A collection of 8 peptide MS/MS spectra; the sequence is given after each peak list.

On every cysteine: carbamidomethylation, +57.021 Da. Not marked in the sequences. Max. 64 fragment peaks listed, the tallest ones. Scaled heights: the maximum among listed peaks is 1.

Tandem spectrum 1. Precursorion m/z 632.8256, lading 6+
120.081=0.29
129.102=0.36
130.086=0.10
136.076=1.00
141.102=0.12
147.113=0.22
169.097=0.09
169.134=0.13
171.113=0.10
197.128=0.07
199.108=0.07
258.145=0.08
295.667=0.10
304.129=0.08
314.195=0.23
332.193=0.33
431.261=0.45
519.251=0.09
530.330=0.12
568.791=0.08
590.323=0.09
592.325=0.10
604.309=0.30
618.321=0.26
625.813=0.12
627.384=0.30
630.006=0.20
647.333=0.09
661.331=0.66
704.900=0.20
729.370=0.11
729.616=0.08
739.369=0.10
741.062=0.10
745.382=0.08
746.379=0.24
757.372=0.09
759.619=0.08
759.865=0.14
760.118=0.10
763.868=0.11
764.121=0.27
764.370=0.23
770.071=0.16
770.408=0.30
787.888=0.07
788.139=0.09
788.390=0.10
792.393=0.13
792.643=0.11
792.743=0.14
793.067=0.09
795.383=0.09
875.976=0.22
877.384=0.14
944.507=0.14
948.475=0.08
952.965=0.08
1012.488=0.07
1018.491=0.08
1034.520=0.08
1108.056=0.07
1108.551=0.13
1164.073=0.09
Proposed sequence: APAHLHRFYNNYSSFVHGGLDAPNRETLPVVGQK
How sure: 0.90
Lower-ranked matches: none found
Error: +0.5 ppm; Matched intensity: 61%; Source protein: Ras GTPase-activating protein-binding protein 2 (LOC113493164, A0A7E5VES6); Location: 27-60
Assigned peaks: imm Y = 136.076, b11²⁺ = 661.331, y4 = 431.261, y1-H2O = 129.102, y3 = 332.193, b10²⁺ = 604.309, y22³⁺ M+1 = 770.408, y6 = 627.384, imm F = 120.081, y6²⁺ = 314.195, y1 = 147.113, y17²⁺ = 875.976, y18³⁺ = 630.006, y13²⁺ = 704.900, y22³⁺ = 770.071, y18²⁺ = 944.507, PV-CO internal = 169.134, y5 = 530.330, a2 = 141.102, y21³⁺ = 741.062, y1-NH3 = 130.086, GL internal = 171.113, b21³⁺ = 795.383, b2 = 169.097, y2-NH3 = 258.145, b16²⁺ = 952.965, b17-H2O²⁺ = 1012.488, PV internal = 197.128

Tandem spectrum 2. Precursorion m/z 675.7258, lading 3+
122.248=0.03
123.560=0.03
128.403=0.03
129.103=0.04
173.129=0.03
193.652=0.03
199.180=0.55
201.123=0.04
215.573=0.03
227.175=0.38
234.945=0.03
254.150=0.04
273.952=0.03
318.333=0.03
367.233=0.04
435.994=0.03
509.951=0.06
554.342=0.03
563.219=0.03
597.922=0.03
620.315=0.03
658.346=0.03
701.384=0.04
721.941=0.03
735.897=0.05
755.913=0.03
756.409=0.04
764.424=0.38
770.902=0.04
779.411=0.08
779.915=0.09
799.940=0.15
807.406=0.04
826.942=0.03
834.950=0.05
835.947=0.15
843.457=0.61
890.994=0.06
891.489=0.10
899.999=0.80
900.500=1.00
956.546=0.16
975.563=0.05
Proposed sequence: ILLSAPNARNPYAERVIK
How sure: 0.90
Lower-ranked matches: none found
Error: +1.2 ppm; Matched intensity: 79%; Source protein: Protein purity of essence (LOC113494523, A0A7E5VK81); Location: 1388-1405
Assigned peaks: y16²⁺ M+1 = 900.500, y16²⁺ = 899.999, y15²⁺ = 843.457, a2 = 199.180, b2 = 227.175, y13²⁺ = 764.424, y17²⁺ = 956.546, y14²⁺ = 799.940, y16-NH3²⁺ = 891.489, y16-H2O²⁺ = 890.994, y15-NH3²⁺ = 834.950, y8 = 975.563, y1-H2O = 129.103, LS internal = 201.123, LS-CO internal = 173.129

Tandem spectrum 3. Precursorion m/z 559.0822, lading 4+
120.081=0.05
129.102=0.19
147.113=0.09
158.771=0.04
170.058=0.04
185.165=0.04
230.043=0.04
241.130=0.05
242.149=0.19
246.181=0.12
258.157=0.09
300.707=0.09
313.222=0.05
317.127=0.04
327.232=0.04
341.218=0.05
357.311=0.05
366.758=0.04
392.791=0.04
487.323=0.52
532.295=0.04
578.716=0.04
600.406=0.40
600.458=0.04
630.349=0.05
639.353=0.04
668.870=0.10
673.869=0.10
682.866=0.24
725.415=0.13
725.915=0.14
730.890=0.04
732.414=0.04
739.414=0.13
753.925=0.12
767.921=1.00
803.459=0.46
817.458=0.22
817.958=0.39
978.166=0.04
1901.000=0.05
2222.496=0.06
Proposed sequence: TRPFEYLRLTSLGVIGALVK
How sure: 0.99
Lower-ranked matches: none found
Error: +0.1 ppm; Matched intensity: 71%; Source protein: CCR4-NOT transcription complex subunit 9 (LOC113499543, A0A7E5W5A1); Location: 128-147
Assigned peaks: b13²⁺ = 767.921, y5 = 487.323, y6 = 600.406, b14²⁺ M+1 = 817.958, b11²⁺ = 682.866, b14²⁺ = 817.458, y1-H2O = 129.102, IGA internal = 242.149, b12²⁺ = 739.414, y2 = 246.181, b11-H2O²⁺ = 673.869, y6²⁺ = 300.707, y1 = 147.113, b2 = 258.157, b2-NH3 = 241.130, b10-H2O²⁺ = 630.349, imm F = 120.081, VIGA internal = 341.218, b12-NH3²⁺ = 730.890, b10²⁺ = 639.353, b8²⁺ = 532.295

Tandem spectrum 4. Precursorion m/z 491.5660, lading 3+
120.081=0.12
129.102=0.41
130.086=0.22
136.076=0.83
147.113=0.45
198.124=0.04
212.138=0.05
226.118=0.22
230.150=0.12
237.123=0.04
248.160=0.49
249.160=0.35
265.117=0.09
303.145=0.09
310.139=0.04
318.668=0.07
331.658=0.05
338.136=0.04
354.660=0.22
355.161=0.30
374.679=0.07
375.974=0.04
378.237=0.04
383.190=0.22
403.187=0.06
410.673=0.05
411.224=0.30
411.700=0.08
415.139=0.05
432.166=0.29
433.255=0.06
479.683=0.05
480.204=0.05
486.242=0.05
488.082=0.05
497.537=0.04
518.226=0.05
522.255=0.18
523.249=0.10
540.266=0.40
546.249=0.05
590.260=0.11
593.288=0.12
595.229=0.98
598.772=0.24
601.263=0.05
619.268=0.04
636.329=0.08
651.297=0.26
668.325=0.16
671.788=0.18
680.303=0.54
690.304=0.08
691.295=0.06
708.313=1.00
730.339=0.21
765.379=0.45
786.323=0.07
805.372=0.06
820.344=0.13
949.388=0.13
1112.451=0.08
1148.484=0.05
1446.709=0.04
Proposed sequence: LYRCDPQEYTK
How sure: 0.99
Lower-ranked matches: none found
Error: -0.3 ppm; Matched intensity: 83%; Source protein: Uncharacterized protein LOC113498483 isoform X1 (LOC113498483, A0A7E5W108); Location: 277-287
Assigned peaks: b5 = 708.313, YRCD internal = 595.229, imm Y = 136.076, y10²⁺ = 680.303, y2 = 248.160, y1 = 147.113, y6 = 765.379, y1-H2O = 129.102, y4 = 540.266, a2 = 249.160, y3 = 411.224, PQE internal = 355.161, RCD internal = 432.166, y5-NH3 = 651.297, y9²⁺ = 598.772, y1-NH3 = 130.086, PQ internal = 226.118, b5²⁺ = 354.660, y6²⁺ = 383.190, y4-H2O = 522.255, y10-NH3²⁺ = 671.788, y5 = 668.325, b4 = 593.288, y2-H2O = 230.150, y9-NH3²⁺ = 590.260, YT internal = 265.117, b5-H2O = 690.304, y6-NH3²⁺ = 374.679, b6 = 805.372, b3 = 433.255, b6²⁺ = 403.187, YRC internal = 480.204, PQEY internal = 518.226, PQEYT internal = 619.268, YT-CO internal = 237.123, PQ-CO internal = 198.124

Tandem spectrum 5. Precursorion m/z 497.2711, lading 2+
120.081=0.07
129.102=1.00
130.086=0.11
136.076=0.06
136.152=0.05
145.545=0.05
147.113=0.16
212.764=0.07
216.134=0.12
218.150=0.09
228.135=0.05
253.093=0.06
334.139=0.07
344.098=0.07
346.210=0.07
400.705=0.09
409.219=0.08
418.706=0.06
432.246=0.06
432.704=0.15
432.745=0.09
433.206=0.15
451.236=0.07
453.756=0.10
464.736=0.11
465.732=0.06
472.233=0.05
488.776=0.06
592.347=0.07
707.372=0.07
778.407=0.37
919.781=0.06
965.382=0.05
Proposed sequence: SKADFVQAK
How sure: 0.99
Lower-ranked matches: none found
Error: -1.5 ppm; Matched intensity: 64%; Source protein: THO complex subunit 7 homolog (LOC113505851, A0A7E5WUH8); Location: 101-109
Assigned peaks: y1-H2O = 129.102, y7 = 778.407, y1 = 147.113, ADFV internal = 433.206, b2 = 216.134, y1-NH3 = 130.086, y8²⁺ = 453.756, y2 = 218.150, y6 = 707.372, y5 = 592.347, y3 = 346.210, ADF internal = 334.139, imm F = 120.081

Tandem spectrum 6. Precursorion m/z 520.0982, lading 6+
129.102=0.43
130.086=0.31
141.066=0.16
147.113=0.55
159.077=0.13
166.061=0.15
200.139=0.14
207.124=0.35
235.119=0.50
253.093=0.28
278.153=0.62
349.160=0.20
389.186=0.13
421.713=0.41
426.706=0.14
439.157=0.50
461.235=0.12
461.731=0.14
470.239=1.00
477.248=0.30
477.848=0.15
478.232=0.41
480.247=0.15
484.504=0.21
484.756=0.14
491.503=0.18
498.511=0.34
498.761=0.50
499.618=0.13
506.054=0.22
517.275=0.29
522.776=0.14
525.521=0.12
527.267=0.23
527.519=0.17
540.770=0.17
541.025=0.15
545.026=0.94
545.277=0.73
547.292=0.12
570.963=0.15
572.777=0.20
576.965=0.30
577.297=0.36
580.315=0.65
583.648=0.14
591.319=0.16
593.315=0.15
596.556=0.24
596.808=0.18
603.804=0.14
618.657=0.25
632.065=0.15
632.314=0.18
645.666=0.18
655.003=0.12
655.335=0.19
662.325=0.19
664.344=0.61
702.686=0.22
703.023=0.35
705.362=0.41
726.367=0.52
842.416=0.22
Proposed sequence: ADHDLRALHDLLRDSPHVDPHNLAEMK
How sure: 0.90
Lower-ranked matches: none found
Error: +1.2 ppm; Matched intensity: 42%; Source protein: WD repeat-containing protein 26 (LOC113497806, A0A7E5VZ16); Location: 88-114
Assigned peaks: y8²⁺ = 470.239, y2 = 278.153, y1 = 147.113, b19³⁺ = 726.367, b4 = 439.157, y1-H2O = 129.102, y6 = 705.362, y7²⁺ = 421.713, y4 = 478.232, b15³⁺ M+1 = 577.297, y1-NH3 = 130.086, b15³⁺ = 576.965, y7 = 842.416, b10²⁺ = 572.777, PHN internal = 349.160, PHNLAE internal = 662.325, b17³⁺ M+1 = 655.335, y5 = 591.319, y8-NH3²⁺ = 461.731, a2 = 159.077, y3-H2O = 389.186, b17³⁺ = 655.003, y8-H2O²⁺ = 461.235

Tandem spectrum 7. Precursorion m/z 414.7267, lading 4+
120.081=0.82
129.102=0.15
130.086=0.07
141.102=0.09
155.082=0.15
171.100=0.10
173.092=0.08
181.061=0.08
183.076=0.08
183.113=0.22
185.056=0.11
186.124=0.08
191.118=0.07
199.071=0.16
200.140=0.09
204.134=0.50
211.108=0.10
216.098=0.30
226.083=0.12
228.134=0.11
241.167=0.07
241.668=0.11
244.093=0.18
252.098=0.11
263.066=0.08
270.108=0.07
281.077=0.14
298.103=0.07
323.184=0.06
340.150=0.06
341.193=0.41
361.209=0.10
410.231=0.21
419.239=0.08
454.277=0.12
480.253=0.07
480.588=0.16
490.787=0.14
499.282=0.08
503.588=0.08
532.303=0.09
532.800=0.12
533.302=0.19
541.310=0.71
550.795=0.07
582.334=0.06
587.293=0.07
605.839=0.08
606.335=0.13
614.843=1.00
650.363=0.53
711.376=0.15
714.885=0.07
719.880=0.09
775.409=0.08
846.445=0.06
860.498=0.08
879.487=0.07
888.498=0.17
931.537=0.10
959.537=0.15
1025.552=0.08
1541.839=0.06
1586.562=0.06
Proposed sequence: LNEAFTRIEQLHGK
How sure: 0.99
Lower-ranked matches: none found
Error: -0.8 ppm; Matched intensity: 65%; Source protein: Dedicator of cytokinesis protein 7 isoform X1 (LOC113501546, A0A7E5WCS8); Location: 1653-1666
Assigned peaks: y10²⁺ = 614.843, imm F = 120.081, y9²⁺ = 541.310, y11²⁺ = 650.363, y2 = 204.134, y3 = 341.193, NE-CO internal = 216.098, y10³⁺ = 410.231, NE internal = 244.093, y1-H2O = 129.102, y6 = 711.376, y8²⁺ = 490.787, y10-NH3²⁺ = 606.335, NE-H2O internal = 226.083, y9-NH3²⁺ = 532.800, y4 = 454.277, b2 = 228.134, y9³⁺ = 361.209, y3²⁺ = 171.100, b2-NH3 = 211.108, y9-H2O²⁺ = 532.303, a2 = 200.140, y2-H2O = 186.124, y10-H2O²⁺ = 605.839, y1-NH3 = 130.086, y12²⁺ = 714.885, b3-NH3 = 340.150, y3-H2O = 323.184, y5 = 582.334

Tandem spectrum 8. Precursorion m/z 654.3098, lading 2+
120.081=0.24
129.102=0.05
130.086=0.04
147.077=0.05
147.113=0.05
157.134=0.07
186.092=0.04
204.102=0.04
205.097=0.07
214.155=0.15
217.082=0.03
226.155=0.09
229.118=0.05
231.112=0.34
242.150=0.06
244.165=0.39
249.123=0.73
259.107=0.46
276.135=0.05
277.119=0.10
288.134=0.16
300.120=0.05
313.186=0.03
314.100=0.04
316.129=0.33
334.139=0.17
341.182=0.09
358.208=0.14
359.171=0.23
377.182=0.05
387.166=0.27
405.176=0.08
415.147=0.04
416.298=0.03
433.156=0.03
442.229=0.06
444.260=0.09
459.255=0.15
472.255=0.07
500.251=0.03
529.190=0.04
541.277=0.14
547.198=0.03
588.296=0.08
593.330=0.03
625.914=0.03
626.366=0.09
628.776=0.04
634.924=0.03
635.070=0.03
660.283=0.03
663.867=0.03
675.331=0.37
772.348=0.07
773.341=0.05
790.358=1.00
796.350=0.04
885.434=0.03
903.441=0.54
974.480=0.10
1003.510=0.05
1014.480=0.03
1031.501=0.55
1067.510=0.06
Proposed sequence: EFGAIDSETNPK
How sure: 0.99
Lower-ranked matches: none found
Error: +0.7 ppm; Matched intensity: 75%; Source protein: RNA helicase (LOC113501367, A0A7E5WDN9); Location: 478-489
Assigned peaks: y7 = 790.358, a2 = 249.123, y10 = 1031.501, y8 = 903.441, b2-H2O = 259.107, y2 = 244.165, y6 = 675.331, b3-H2O = 316.129, b4-H2O = 387.166, imm F = 120.081, b3 = 334.139, y4 = 459.255, y3 = 358.208, y9 = 974.480, b2 = 277.119, y2-H2O = 226.155, y3-NH3 = 341.182, y5 = 588.296, b4 = 405.176, FG internal = 205.097, y7-H2O = 772.348, y4-NH3 = 442.229, GAI internal = 242.150, y1 = 147.113, y1-H2O = 129.102, a4 = 377.182, FGA internal = 276.135, ID internal = 229.118, y1-NH3 = 130.086, SE internal = 217.082, y10-NH3 = 1014.480, DSET internal = 433.156, b5-H2O = 500.251, y8-H2O = 885.434

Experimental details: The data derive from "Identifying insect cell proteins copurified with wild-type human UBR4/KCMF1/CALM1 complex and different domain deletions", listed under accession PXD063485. Sample origin: Trichoplusia ni. Sample conditions: strain: High Five cells; material: purified recombinant human UBR4/KCMF1/CALM1 complex with copurified insect proteins; extract: HisTrap affinity and size-exclusion purification. Enzymatic digestion was performed using trypsin. Fragmentation by HCD; spectra measured on Orbitrap Exploris 480.